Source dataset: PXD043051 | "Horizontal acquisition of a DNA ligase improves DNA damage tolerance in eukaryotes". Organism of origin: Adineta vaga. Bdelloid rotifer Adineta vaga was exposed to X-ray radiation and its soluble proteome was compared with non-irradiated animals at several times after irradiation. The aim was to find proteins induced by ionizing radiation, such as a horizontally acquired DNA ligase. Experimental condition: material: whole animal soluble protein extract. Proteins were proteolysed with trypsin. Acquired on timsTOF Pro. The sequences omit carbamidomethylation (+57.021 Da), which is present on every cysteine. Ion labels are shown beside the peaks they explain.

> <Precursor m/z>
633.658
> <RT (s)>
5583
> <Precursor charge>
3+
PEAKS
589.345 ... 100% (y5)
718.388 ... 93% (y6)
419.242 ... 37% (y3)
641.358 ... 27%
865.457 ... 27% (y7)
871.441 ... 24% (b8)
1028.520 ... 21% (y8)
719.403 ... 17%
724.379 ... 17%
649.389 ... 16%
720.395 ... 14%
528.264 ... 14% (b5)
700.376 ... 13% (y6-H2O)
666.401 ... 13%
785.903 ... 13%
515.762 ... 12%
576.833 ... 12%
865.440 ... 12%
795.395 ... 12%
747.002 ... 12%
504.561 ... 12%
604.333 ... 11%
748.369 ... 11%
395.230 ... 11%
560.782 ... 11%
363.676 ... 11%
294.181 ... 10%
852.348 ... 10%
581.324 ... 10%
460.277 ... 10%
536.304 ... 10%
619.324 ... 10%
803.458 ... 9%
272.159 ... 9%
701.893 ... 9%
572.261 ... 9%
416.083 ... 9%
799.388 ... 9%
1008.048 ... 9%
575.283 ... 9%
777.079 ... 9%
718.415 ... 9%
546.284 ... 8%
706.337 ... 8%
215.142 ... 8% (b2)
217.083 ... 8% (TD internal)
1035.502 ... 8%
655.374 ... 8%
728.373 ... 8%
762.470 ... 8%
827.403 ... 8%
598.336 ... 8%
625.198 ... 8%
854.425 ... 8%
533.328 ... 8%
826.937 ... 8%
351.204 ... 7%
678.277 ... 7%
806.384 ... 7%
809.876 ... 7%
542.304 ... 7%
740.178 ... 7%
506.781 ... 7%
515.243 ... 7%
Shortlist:
1) LTDPTLTEYFEGIFPR - 50%
2) LTDPTLTEYFEGLFPR - 50%
Measured neutral mass: 1897.952 Da